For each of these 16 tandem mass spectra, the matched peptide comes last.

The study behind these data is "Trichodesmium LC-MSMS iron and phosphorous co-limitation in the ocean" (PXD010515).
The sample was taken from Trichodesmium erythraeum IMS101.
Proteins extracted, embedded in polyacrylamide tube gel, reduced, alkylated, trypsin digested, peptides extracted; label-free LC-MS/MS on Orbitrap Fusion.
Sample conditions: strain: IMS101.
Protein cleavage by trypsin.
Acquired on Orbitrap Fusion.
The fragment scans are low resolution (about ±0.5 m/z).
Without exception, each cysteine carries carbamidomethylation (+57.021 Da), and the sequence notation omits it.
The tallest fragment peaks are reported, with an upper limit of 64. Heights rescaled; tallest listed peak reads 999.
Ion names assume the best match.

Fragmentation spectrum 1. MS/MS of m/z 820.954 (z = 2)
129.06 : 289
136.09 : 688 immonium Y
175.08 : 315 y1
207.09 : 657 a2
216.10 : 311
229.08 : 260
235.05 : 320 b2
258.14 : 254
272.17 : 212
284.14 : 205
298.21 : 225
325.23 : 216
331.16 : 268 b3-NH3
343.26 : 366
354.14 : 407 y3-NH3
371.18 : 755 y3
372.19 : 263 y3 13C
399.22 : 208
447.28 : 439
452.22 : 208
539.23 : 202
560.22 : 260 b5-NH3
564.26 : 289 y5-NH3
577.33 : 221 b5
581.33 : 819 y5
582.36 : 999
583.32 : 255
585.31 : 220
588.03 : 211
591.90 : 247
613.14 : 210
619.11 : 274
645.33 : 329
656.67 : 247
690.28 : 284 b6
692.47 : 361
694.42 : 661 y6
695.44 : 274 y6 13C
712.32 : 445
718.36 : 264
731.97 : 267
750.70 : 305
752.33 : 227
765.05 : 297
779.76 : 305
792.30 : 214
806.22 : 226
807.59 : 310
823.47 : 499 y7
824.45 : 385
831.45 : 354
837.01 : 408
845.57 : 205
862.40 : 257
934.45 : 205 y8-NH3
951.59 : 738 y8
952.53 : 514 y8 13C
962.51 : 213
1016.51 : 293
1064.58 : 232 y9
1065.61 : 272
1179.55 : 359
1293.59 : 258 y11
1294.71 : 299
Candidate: AYLDNLQELPLPVR
Chance of being right: 0.99
Intensity explained: 41%

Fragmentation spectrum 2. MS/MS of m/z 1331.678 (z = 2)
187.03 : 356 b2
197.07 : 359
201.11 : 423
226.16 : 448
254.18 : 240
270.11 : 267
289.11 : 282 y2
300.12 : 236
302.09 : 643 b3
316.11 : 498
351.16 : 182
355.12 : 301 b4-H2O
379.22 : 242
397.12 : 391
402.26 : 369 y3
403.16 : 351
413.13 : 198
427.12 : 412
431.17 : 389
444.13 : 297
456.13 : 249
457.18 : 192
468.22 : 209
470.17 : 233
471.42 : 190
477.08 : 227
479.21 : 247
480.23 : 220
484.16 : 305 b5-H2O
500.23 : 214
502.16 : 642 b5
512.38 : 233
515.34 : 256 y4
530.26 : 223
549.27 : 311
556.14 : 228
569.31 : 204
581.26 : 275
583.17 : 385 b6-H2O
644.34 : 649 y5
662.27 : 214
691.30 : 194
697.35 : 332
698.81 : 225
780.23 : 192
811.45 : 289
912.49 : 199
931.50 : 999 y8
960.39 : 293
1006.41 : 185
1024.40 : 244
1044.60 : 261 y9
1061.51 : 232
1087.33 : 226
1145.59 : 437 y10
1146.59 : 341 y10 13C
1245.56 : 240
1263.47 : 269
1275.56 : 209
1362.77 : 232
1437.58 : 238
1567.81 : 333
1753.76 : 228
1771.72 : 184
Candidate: ADDAEVPVLSVEYETLSTVEIINR
Chance of being right: 0.90
Intensity explained: 32%

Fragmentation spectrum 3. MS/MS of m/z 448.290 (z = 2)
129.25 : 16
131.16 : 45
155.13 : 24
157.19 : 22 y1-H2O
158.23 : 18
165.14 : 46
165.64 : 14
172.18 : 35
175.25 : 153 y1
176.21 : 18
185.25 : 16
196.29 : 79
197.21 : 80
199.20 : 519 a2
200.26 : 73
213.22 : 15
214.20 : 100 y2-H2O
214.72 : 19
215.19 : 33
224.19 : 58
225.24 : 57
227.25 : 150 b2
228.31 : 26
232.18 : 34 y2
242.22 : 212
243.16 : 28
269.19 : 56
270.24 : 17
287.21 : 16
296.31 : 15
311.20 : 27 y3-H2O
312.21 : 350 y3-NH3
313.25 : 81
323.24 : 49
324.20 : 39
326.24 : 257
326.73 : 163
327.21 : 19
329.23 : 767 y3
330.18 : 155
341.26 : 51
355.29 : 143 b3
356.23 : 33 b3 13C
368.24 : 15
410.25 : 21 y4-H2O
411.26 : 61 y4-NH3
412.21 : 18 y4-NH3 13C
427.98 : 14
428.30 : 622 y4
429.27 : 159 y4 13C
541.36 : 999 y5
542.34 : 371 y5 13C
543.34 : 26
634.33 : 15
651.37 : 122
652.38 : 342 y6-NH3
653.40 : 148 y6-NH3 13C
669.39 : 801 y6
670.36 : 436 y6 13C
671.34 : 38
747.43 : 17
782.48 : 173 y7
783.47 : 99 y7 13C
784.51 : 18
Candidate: ILQIVPGR
Chance of being right: 0.99
Intensity explained: 76%

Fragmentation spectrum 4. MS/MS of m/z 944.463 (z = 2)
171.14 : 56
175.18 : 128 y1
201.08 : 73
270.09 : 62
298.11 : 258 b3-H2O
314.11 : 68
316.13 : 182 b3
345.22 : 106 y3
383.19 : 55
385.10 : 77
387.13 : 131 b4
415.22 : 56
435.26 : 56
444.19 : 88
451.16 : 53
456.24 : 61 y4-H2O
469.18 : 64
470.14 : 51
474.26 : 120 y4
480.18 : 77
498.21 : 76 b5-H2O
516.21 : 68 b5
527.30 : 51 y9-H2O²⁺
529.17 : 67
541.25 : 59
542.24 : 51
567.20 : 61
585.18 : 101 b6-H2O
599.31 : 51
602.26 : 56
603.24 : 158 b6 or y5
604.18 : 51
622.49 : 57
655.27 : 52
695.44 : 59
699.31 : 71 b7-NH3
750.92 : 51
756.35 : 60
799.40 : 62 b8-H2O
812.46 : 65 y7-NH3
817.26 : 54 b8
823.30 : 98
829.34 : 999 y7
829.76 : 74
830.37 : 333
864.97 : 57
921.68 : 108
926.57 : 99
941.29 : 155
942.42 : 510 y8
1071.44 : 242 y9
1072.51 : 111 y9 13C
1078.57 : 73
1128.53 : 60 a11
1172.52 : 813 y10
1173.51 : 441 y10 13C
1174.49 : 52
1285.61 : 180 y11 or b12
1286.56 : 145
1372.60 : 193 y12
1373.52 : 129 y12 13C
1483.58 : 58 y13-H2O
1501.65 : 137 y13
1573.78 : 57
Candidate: DSLAESITELPEEEAVR
Chance of being right: 0.99
Intensity explained: 67%

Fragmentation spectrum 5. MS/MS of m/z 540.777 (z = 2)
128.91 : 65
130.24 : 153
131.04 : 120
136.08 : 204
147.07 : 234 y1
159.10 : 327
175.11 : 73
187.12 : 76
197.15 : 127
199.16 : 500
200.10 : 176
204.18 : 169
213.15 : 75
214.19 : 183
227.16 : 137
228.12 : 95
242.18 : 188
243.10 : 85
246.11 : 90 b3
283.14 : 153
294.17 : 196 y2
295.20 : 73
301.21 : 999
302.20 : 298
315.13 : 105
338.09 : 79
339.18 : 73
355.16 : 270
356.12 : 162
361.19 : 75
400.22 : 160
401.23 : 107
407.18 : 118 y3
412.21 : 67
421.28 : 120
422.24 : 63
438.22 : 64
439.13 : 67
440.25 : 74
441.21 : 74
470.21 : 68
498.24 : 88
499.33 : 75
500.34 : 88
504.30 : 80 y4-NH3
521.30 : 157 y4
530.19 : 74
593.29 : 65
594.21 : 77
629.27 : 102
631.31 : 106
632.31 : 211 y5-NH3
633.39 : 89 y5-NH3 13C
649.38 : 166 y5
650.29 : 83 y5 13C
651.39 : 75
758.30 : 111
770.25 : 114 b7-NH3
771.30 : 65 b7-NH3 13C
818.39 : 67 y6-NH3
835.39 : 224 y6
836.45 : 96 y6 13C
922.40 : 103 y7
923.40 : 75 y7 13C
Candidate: TGSWQNLFK
Chance of being right: 0.99
Intensity explained: 24%

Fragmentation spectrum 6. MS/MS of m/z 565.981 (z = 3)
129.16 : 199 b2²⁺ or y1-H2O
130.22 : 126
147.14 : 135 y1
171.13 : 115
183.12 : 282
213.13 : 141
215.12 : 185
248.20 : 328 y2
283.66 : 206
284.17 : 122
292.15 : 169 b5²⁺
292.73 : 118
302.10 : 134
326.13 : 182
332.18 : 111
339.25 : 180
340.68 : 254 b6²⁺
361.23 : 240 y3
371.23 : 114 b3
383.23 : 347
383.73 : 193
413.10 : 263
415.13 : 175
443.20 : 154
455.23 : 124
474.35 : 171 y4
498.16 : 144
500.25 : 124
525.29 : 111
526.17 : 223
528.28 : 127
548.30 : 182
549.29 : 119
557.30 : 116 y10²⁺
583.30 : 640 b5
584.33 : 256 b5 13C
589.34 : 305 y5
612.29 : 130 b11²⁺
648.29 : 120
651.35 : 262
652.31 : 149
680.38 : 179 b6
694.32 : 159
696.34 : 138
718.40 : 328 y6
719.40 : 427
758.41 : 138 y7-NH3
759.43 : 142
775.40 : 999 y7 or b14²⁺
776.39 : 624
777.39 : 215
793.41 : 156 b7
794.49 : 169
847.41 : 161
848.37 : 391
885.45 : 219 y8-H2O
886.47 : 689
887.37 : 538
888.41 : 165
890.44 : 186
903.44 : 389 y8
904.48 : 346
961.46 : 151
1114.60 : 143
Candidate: KKNPDPLQGEDLLTK
Chance of being right: 0.99
Intensity explained: 37%

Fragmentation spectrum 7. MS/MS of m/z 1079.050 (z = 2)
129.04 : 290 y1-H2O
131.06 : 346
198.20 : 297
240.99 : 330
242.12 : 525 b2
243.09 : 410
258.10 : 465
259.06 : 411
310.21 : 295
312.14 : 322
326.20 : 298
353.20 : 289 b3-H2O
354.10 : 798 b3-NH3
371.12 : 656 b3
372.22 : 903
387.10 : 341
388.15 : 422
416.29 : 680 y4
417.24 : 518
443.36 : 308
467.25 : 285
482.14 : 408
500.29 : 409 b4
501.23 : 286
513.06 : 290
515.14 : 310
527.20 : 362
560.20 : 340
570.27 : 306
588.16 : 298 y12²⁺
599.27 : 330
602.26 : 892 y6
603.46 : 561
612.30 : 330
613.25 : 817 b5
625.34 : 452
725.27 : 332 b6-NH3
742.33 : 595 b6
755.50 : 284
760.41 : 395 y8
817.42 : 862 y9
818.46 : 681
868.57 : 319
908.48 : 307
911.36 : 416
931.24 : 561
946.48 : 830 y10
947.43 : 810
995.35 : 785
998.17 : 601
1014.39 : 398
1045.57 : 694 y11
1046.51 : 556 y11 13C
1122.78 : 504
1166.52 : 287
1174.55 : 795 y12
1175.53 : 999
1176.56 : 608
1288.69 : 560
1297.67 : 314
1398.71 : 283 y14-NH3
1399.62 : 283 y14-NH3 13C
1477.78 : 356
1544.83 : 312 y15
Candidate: LQEELEQLEVEGSAGEGLVK
Chance of being right: 0.99
Intensity explained: 38%

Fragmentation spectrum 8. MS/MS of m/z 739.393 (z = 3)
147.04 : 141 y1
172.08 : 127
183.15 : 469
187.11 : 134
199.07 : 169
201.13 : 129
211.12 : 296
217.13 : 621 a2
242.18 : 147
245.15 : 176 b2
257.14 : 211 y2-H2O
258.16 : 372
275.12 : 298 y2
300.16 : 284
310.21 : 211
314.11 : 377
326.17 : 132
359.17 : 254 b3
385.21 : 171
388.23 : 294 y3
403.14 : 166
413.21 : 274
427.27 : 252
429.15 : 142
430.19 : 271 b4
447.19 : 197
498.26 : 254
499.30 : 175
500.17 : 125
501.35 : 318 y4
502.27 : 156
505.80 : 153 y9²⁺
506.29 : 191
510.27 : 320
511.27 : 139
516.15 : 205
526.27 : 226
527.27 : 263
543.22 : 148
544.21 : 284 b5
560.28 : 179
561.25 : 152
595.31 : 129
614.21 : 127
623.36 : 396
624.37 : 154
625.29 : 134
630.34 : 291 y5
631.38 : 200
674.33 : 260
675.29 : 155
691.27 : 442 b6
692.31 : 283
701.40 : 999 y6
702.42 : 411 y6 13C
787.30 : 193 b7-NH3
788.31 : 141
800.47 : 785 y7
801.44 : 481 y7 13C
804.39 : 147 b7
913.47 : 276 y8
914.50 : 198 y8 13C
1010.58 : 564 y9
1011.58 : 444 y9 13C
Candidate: MINANFLADTDPLVAEIIQK
Chance of being right: 0.99
Intensity explained: 49%

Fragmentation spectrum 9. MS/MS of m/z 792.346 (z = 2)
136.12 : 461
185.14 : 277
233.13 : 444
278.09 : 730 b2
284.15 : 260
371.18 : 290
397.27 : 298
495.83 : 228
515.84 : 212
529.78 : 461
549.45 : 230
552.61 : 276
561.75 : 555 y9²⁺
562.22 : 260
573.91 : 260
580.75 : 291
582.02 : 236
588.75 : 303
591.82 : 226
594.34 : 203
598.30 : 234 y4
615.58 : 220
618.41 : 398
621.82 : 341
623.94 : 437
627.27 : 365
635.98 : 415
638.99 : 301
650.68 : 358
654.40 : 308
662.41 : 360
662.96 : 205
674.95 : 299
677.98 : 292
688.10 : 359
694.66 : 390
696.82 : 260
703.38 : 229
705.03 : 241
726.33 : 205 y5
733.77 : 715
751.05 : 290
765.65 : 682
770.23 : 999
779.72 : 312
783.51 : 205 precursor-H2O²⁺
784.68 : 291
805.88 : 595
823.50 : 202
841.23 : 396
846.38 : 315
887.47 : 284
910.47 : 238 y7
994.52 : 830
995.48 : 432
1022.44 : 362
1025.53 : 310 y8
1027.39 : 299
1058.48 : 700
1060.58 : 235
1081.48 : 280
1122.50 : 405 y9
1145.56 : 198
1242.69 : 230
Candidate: YNPSPDALQM[+15.9949]M[+15.9949]ER
Chance of being right: 0.90
Intensity explained: 13%

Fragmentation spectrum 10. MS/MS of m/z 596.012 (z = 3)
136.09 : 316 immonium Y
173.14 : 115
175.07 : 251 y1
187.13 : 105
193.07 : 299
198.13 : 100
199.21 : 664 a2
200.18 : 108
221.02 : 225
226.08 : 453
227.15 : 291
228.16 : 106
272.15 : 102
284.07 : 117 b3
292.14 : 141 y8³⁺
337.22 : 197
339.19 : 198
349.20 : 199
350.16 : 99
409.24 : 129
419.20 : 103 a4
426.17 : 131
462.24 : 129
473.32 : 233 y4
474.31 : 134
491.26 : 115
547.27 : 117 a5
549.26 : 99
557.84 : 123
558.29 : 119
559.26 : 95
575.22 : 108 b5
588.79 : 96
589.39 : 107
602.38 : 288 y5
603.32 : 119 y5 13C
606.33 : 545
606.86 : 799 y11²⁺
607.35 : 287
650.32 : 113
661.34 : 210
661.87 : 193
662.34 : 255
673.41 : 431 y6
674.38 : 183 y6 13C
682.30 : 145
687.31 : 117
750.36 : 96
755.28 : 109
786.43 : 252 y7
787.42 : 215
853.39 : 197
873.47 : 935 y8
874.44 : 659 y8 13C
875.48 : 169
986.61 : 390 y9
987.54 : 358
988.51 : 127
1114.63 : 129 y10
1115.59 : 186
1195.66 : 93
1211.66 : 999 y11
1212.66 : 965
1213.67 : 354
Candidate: ILGYQPQISLAEGLKR
Chance of being right: 0.99
Intensity explained: 46%

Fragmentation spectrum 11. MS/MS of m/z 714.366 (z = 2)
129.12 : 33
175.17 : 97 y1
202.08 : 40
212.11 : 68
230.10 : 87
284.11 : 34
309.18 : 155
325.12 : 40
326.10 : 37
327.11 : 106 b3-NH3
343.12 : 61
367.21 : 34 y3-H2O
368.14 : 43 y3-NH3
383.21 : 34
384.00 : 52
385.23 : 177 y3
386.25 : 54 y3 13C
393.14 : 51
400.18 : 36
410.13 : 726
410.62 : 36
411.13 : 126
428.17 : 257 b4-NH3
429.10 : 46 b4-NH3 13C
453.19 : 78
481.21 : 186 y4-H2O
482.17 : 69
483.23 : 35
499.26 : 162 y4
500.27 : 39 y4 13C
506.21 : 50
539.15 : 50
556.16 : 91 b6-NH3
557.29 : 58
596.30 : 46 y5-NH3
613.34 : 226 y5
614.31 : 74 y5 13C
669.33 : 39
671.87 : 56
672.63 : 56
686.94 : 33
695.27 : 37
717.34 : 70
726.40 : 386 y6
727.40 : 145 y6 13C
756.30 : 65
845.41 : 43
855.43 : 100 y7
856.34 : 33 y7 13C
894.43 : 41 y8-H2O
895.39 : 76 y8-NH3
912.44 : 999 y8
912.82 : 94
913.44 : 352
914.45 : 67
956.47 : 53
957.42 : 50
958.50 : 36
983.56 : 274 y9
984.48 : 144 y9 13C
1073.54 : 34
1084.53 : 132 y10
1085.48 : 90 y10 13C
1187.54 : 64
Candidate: QSQTAGELNNPIR
Chance of being right: 0.99
Intensity explained: 57%

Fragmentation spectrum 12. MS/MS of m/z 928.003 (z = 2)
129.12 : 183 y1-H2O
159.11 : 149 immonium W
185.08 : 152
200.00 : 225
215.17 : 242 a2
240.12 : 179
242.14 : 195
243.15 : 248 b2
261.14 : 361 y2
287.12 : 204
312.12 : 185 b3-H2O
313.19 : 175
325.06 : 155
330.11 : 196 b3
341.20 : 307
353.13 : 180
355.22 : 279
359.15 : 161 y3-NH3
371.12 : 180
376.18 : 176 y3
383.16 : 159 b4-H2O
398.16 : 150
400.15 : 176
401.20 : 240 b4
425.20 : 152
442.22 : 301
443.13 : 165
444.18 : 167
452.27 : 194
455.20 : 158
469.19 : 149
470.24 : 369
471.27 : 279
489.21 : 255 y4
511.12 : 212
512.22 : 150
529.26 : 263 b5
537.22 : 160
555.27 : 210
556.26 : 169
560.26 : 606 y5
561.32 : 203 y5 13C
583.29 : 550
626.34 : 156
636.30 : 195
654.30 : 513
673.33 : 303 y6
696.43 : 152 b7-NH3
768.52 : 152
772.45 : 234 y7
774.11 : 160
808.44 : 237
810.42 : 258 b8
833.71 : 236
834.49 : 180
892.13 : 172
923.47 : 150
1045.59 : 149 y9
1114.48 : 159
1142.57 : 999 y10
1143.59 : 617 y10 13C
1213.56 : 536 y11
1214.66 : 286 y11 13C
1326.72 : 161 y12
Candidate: IESAQLAPSWVLALDNK
Chance of being right: 0.99
Intensity explained: 47%

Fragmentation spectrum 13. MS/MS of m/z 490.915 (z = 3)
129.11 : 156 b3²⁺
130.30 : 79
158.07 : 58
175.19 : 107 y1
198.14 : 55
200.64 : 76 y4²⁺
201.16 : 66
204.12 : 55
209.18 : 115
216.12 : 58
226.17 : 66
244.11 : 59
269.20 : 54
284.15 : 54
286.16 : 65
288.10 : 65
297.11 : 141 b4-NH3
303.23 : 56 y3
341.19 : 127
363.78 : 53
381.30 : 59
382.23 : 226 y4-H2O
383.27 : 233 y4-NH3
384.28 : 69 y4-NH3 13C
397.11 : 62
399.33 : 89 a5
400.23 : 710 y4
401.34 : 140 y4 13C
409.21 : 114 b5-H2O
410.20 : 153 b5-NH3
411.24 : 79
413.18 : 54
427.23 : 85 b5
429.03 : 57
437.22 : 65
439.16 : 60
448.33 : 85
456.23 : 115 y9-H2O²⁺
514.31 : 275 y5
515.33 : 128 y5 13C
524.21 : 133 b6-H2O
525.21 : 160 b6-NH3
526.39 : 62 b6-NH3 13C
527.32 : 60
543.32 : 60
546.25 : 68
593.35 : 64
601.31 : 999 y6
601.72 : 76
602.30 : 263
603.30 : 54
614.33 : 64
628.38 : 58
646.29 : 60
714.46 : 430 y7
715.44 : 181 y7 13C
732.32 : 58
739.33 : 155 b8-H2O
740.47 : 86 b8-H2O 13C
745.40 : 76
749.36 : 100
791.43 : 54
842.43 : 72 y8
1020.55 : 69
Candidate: QGAGIDSQISNPGAR
Chance of being right: 0.99
Intensity explained: 65%

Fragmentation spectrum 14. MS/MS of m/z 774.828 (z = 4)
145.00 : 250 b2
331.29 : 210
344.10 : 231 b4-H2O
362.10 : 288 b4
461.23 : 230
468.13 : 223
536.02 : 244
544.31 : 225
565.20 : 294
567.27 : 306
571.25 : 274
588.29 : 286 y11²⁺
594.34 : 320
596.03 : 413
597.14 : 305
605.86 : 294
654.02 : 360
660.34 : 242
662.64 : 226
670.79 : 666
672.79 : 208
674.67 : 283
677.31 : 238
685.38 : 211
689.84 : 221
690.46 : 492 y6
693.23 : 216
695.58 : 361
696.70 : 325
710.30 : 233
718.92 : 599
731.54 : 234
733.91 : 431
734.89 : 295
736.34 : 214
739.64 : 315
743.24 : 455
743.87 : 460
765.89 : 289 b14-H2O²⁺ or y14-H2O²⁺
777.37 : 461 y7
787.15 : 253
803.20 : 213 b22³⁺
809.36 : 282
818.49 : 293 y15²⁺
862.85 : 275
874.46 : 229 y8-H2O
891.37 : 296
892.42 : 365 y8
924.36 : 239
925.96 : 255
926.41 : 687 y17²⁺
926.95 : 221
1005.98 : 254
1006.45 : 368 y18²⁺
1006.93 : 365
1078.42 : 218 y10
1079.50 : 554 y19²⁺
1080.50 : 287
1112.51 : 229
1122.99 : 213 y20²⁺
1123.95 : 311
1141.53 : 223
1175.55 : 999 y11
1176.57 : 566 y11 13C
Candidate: SGGCSENCSFCSQSVHHPGEDSPIYGLK
Chance of being right: 0.90
Intensity explained: 34%

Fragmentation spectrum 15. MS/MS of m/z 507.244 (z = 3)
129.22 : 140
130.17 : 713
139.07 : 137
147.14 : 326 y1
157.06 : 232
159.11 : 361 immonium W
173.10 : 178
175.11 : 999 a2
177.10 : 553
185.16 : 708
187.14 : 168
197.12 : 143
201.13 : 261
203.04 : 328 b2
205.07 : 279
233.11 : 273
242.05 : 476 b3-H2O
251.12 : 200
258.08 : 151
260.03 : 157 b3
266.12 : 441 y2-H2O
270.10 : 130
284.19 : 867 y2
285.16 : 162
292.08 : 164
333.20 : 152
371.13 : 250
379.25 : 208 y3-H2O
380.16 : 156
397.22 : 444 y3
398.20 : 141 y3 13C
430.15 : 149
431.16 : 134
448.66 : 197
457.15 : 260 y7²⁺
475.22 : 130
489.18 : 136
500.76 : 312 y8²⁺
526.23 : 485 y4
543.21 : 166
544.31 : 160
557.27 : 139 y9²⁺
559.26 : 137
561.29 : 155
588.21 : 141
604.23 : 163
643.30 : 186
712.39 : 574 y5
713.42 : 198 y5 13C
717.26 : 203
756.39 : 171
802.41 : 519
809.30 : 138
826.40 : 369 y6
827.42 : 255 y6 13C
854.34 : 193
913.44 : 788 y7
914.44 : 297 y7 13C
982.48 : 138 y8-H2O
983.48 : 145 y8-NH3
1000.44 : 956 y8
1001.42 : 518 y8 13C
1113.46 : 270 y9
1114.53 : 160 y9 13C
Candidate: DSGFLSSNWEIHK
Chance of being right: 0.99
Intensity explained: 56%

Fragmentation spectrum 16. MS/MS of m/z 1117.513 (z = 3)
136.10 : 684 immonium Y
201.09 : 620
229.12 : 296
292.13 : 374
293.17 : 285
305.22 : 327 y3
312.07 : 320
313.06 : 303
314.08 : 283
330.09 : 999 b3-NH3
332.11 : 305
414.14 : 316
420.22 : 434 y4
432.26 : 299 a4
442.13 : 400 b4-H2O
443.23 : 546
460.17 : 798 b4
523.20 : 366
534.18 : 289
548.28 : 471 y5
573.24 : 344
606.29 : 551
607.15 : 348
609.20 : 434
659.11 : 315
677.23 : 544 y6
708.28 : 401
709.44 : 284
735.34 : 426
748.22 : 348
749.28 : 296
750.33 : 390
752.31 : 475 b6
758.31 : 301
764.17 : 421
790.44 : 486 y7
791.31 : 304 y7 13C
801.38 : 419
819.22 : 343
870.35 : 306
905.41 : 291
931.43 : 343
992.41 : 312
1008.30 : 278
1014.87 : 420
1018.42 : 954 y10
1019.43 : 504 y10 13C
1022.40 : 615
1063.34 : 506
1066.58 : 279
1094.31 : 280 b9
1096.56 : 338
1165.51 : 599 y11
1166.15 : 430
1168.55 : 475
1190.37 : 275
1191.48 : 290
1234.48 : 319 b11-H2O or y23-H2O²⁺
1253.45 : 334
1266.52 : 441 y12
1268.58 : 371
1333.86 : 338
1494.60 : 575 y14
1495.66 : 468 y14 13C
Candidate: QM[+15.9949]ALYEINDTGYQALEPMTFGGNLEQDASK
Chance of being right: 0.90
Intensity explained: 39%